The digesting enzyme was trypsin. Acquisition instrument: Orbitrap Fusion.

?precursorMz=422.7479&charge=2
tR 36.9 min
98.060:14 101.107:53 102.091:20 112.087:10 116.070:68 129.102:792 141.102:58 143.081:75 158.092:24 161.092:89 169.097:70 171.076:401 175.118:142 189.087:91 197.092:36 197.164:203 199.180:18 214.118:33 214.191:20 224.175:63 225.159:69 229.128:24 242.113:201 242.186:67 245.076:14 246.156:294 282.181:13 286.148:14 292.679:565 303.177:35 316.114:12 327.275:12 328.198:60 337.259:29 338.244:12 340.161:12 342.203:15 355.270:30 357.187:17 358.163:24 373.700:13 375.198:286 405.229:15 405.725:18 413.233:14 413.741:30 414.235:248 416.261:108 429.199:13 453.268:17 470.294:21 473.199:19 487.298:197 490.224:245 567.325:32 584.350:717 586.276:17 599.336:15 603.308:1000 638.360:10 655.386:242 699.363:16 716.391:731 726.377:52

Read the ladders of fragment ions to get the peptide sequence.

The neutral mass of the precursor (m/z 422.7479, 2+) is 843.481 Da.

Series: y; read from: C-terminus; start: water plus a proton (19.018):
y1 175.118: +156.100 = R
y2 246.156: +71.038 = A
y3 375.198: +129.042 = E
y4 490.224: +115.026 = D
y5 603.308: +113.084 = L/I
y6 716.391: +113.083 = L/I
From: last y ion; to: whole peptide (MH+); difference: 128.10 = K

Beginning at a proton (1.007), read the b ions from the N-terminus:
b2 242.186: +241.179 = a gap (could be K + L/I, in either order)
b3 355.270: +113.084 = L/I
b4 470.294: +115.024 = D
b5 599.336: +129.042 = E
Taking water and the last b ion from MH+ leaves 227.14 = a gap (could be A + R, or L/I + N, or Q + V, in either order)

Matched peptide: KLLDEAR. Calculated mass: 843.481 Da. The ladders do not distinguish L from I.

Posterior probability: 99%
Assigned peaks:
y(5)+: 603.308
y(6)+: 716.391
y(2)+: 246.156
y(3)+: 375.198
prec-NH3++: 414.235
y(4)+: 490.224
y(1)+: 175.118
b(2)-NH3+: 225.159
b(2)+: 242.186
b(2)-H2O+: 224.175
a(1)+: 101.107
b(3)+: 355.270
prec-H2O++: 413.741
b(3)-H2O+: 337.259
y(1)-NH3+: 158.092
y(2)-NH3+: 229.128
b(4)+: 470.294
a(2)+: 214.191
y(4)-NH3+: 473.199
y(3)-H2O+: 357.187
b(4)-NH3+: 453.268
y(5)-NH3+: 586.276
y(6)-NH3+: 699.363
b(5)+: 599.336
internal LLD: 342.203
internal DE: 245.076
internal LDEA: 429.199
b(3)-NH3+: 338.244
a(3)+: 327.275
internal DEA: 316.114
immonium R-NH3: 112.087
Probable co-eluting peptide: STAPALQR (2+), giving b(2)+ 189.087, y(2)+ 303.177, y(3)+ 416.261, y(4)+ 487.298, y(5)+ 584.350, y(6)+ 655.386